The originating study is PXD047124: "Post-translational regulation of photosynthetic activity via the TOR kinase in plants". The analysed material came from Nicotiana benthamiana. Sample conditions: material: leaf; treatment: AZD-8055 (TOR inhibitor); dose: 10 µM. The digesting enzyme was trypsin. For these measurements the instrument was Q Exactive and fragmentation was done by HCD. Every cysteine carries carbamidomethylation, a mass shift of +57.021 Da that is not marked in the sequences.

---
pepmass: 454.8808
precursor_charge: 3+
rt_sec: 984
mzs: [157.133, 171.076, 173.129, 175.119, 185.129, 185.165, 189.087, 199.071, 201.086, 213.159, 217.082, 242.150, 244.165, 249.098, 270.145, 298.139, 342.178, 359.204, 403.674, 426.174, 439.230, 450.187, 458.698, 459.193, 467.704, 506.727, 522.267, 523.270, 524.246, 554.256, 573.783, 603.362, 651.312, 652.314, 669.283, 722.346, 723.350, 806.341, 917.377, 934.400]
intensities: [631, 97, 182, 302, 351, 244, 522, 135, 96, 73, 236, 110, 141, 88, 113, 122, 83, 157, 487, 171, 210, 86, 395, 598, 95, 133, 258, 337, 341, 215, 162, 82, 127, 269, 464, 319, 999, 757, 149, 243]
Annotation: 175.119 [y1], 439.230 [y3], 554.256 [y4], 669.283 [y5], 806.341 [y6], 403.674 [y6^2], 934.400 [y7], 467.704 [y7^2], 524.246 [y8^2], 573.783 [y9^2], 217.082 [b2], 917.377 [y7-NH3], 458.698 [y7-H2O^2], 459.193 [y7-NH3^2], 199.071 [b2-H2O], 298.139 [b3-H2O], 189.087 [a2], 185.165 [int. VI-CO], 213.159 [int. VI], 242.150 [int. IQ]
Peptide call: DTVIQHDDTYR
ID confidence: almost certain
Monoisotopic mass: 1361.6212 Da; Intensity explained: 55%; Bonds covered: 8 of 10